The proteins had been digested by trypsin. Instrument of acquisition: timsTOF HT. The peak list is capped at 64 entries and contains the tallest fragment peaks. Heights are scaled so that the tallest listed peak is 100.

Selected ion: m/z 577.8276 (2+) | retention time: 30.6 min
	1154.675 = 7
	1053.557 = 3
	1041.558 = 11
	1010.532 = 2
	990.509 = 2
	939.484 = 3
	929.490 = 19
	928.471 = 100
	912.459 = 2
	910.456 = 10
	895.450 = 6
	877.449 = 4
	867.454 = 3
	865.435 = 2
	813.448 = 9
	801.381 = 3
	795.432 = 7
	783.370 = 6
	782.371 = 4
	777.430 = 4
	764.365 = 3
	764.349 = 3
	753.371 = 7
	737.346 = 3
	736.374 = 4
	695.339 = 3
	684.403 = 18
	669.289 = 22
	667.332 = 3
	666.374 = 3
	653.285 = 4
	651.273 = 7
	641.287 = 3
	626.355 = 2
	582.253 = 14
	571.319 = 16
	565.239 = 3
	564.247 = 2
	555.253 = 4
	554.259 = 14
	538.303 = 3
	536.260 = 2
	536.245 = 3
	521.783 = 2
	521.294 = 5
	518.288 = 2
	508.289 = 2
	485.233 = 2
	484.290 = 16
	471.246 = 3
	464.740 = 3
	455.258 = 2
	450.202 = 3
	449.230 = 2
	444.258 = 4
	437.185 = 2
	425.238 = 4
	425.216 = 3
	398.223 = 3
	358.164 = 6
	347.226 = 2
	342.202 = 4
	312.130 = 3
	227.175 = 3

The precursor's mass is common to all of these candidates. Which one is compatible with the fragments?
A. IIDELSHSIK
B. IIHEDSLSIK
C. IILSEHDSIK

A fits best.

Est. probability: 99%
Peaks accounted for:
227.175,b2
312.130,internal SHS
342.202,b3
347.226,y3
398.223,y7-H2O++
425.216,internal LSHS
464.740,y8++
471.246,b4
484.290,y4
571.319,y5
684.403,y6
795.432,y7-H2O
813.448,y7
867.454,a8
877.449,b8-H2O
895.450,b8
910.456,y8-H2O
928.471,y8
1041.558,y9